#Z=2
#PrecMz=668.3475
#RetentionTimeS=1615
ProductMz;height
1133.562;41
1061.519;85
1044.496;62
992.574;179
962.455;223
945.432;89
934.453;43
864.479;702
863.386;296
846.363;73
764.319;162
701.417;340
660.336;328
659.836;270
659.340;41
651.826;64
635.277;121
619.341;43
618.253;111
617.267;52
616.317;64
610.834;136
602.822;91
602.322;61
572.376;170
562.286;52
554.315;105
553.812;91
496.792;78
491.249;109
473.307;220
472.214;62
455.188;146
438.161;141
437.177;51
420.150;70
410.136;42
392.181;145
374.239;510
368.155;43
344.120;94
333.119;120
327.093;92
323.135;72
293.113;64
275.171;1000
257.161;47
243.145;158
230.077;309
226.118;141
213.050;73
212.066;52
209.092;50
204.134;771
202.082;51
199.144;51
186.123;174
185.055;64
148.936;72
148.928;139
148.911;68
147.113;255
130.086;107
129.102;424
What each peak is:
- y1, 147.113
- y2, 204.134
- y3, 275.171
- y4, 374.239
- y5, 473.307
- y6, 572.376
- y7, 701.417
- y8, 864.479
- y9, 992.574
- y9^2+, 496.792
- y10^2+, 553.812
- y11^2+, 610.834
- b2, 230.077
- b3, 344.120
- b4, 472.214
- b5, 635.277
- b6, 764.319
- b7, 863.386
- b8, 962.455
- b9, 1061.519
- y1-H2O, 129.102
- y1-NH3, 130.086
- y2-H2O, 186.123
- y3-H2O, 257.161
- y11-NH3^2+, 602.322
- b2-H2O, 212.066
- b2-NH3, 213.050
- b3-NH3, 327.093
- b4-NH3, 455.188
- b5-H2O, 617.267
- b5-NH3, 618.253
- b7-NH3, 846.363
- b8-NH3, 945.432
- b9-NH3, 1044.496
- a2, 202.082
- prec-H2O^2+, 659.340
- prec-NH3^2+, 659.836
- internal-VV, 199.144
- internal-NK, 243.145
- internal-YE, 293.113
- internal-YEV, 392.181
- internal-YEVV, 491.249
- y10^2+ isotope, 554.315
- y11-NH3^2+ isotope, 602.822
- prec-NH3^2+ isotope, 660.336
Proposed peptides:
1. DNNKYEVVVAGK, 99%
Molecular formula: C58H94N16O20; Mass error: -1.9 ppm; Share of listed intensity explained: 86%; Bond coverage: 11 of 11; Neutral mass: 1334.680 Da; Order taken from the database: none

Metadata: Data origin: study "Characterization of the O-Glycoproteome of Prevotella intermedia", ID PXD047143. Sample source (organism): Prevotella intermedia ATCC 25611 = DSM 20706. The proteins underwent trypsin digestion. The instrument in this experiment was Orbitrap Fusion Lumos.